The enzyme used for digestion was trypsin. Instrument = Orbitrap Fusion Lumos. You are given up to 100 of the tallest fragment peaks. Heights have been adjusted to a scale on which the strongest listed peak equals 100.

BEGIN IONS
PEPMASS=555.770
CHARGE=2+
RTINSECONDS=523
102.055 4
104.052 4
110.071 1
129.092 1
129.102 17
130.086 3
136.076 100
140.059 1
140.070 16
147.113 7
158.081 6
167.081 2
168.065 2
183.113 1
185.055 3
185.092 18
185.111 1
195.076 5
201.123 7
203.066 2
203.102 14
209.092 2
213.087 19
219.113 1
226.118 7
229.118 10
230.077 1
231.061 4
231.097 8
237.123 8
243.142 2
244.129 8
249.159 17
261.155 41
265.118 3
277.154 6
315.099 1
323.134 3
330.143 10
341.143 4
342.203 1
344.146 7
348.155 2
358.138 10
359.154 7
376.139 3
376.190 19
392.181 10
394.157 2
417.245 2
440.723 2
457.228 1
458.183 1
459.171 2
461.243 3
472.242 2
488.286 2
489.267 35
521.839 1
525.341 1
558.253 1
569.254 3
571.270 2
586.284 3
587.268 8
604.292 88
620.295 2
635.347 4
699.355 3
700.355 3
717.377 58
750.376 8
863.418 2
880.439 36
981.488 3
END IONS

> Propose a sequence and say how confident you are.
1) ETYLDLDNK | 99%

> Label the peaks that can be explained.
102.055: a1+
129.102: y1-H2O+
130.086: y1-NH3+
136.076: imm Y
147.113: y1+
201.123: LD-CO internal
203.102: a2+
213.087: b2-H2O+
229.118: LD internal
230.077: DN internal
231.097: b2+
237.123: TY-CO internal
244.129: y2-NH3+
249.159: YL-CO internal
261.155: y2+
265.118: TY internal
277.154: YL internal
342.203: LDL internal
344.146: DLD internal
359.154: y3-NH3+
392.181: YLD internal
394.157: b3+
440.723: y7++
457.228: LDLD internal
472.242: y4-NH3+
489.267: y4+
586.284: y5-H2O+
587.268: y5-NH3+
604.292: y5+
700.355: y6-NH3+
717.377: y6+
863.418: y7-NH3+
880.439: y7+
981.488: y8+

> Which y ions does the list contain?
y1, y2, y4, y5, y6, y7 and y8.

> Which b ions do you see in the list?
b2 and b3.

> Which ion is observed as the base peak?
The peak at m/z 136.076 comes from imm Y, that is, the immonium ion of tyrosine.